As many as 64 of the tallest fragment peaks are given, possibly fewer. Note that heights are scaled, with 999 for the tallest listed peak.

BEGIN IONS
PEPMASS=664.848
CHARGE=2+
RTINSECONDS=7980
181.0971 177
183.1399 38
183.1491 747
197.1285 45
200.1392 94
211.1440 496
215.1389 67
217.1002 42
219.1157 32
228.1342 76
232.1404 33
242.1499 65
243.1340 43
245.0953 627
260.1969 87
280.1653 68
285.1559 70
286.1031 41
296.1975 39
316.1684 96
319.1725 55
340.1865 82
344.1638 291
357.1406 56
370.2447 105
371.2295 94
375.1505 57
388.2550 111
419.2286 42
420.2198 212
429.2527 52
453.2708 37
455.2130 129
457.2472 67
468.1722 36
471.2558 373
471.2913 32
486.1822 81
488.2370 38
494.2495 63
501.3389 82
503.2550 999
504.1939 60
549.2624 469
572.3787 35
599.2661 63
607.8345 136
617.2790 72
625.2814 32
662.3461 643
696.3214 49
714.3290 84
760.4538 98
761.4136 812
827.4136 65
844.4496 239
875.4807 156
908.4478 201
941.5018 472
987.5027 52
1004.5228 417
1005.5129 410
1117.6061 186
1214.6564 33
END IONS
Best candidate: NLNEAQENKLR
P(correct): 0.80
Close rivals: another sequence or form (prob. 0.20)
Peak labels:
y8	987.50
y10	1214.66
y10²⁺	607.83
b2	228.13
a2	200.14

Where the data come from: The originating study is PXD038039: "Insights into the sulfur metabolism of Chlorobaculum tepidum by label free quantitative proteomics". The sample was taken from Chlorobaculum tepidum TLS. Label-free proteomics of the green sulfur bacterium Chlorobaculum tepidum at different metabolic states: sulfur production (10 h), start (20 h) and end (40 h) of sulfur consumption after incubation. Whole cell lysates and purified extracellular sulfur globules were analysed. Experimental condition: material: whole cell lysate; time: 20 hours post incubation. Proteins were cut into peptides with trypsin. Fragmentation was carried out by HCD.